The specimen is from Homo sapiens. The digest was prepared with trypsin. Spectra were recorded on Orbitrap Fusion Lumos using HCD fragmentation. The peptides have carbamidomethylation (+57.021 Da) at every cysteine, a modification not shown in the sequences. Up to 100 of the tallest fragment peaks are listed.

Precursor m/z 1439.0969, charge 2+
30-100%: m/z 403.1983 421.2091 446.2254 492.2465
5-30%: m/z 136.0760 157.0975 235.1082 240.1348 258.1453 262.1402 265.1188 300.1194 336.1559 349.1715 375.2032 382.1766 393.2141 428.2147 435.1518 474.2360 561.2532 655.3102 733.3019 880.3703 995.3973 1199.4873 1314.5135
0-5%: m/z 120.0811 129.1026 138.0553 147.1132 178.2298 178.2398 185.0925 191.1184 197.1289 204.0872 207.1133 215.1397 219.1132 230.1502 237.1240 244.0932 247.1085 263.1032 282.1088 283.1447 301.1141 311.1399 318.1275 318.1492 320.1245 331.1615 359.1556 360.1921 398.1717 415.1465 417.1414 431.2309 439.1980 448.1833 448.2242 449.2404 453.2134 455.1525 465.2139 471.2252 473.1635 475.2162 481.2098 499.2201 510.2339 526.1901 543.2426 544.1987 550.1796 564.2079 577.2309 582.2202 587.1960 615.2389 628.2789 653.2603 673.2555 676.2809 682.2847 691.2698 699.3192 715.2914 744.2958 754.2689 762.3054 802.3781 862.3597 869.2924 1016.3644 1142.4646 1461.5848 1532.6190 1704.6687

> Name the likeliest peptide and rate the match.
[+43.0058]-LTYAYFAGGDAGDAFDGFDFGDDPSDK
ID confidence: good, 90%
Lower-ranked matches: none in contention

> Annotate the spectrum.
120.0811 -> imm F | 129.1026 -> a1+ | 136.0760 -> imm Y | 147.1132 -> y1+ | 157.0975 -> b1+ | 185.0925 -> internal PS | 191.1184 -> internal FA-CO | 207.1133 -> internal YA-CO | 219.1132 -> internal FA | 230.1502 -> a2+ | 235.1082 -> internal YA | 237.1240 -> internal TY-CO | 240.1348 -> b2-H2O+ | 244.0932 -> internal GDA | 247.1085 -> internal TY-H2O | 258.1453 -> b2+ | 262.1402 -> y2+ | 263.1032 -> internal FD | 265.1188 -> internal TY | 282.1088 -> internal DPS-H2O | 283.1447 -> internal YF-CO | 300.1194 -> internal DPS | 301.1141 -> internal AGGD | 311.1399 -> internal YF | 320.1245 -> internal FDG | 331.1615 -> y3-H2O+ | 336.1559 -> internal TYA | 349.1715 -> y3+ | 382.1766 -> internal AYF | 393.2141 -> a3+ | 398.1717 -> internal YAY | 403.1983 -> b3-H2O+ | 415.1465 -> internal DDPS | 421.2091 -> b3+ | 428.2147 -> y4-H2O+ | 435.1518 -> internal DGFD | 439.1980 -> internal YFAG | 446.2254 -> y4+ | 453.2134 -> internal AYFA | 474.2360 -> b4-H2O+ | 492.2465 -> b4+ | 499.2201 -> internal TYAY | 543.2426 -> y5-H2O+ | 561.2532 -> y5+ | 655.3102 -> b5+ | 676.2809 -> y6+ | 715.2914 -> y7-H2O+ | 733.3019 -> y7+ | 802.3781 -> b6+ | 862.3597 -> y8-H2O+ | 880.3703 -> y8+ | 995.3973 -> y9+ | 1142.4646 -> y10+ | 1199.4873 -> y11+ | 1314.5135 -> y12+ | 1461.5848 -> y13+ | 1532.6190 -> y14+ | 1704.6687 -> y16+

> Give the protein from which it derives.
Fibrinogen gamma chain (FGG, P02679), residues 302 to 328.

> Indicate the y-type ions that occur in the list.
y1, y2, y3, y4, y5, y6, y7, y8, y9, y10, y11, y12, y13, y14 and y16.

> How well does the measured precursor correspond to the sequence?
By calculation the m/z is 1439.0936, which means an error of +2.3 ppm.